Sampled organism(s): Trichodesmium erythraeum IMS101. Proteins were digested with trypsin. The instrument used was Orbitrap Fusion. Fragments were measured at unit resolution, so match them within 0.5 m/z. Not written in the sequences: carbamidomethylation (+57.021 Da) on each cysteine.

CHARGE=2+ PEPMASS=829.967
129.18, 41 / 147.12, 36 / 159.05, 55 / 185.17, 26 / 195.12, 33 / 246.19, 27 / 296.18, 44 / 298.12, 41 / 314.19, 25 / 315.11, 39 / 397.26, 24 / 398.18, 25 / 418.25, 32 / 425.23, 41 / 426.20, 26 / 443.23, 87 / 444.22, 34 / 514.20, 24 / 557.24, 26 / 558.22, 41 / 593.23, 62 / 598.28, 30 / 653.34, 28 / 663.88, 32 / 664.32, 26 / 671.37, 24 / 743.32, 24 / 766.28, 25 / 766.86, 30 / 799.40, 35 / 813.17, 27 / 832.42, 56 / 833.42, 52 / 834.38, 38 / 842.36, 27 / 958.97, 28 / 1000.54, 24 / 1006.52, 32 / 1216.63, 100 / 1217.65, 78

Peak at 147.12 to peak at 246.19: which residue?
They sit 99.07 apart, and that matches valine (V) (residue mass 99.07).

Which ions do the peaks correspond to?
147.12: y1 | 159.05: W immonium | 246.19: y2 | 298.12: b2-NH3 | 315.11: b2 | 418.25: y4 | 425.23: b3-H2O | 443.23: b3 | 444.22: b3 isotope | 557.24: b9(2+) | 653.34: b5 | 664.32: y12-H2O(2+) or y12-NH3(2+) | 766.28: y13(2+) | 842.36: y8-NH3 | 1000.54: b8 | 1006.52: y9 | 1216.63: y11 | 1217.65: y11 isotope

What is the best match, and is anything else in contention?
KWQPIFEALQTAVK, 99%

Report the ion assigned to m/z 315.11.
m/z 315.11 is identified as b2, representing the first 2 residues (KW), charge 1+.

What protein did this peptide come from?
Putative iron-sulfur cluster-binding protein (Tery_0844, Q117S0), residues 214 to 227.

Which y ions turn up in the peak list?
y1, y2, y4, y9, y11 and y13.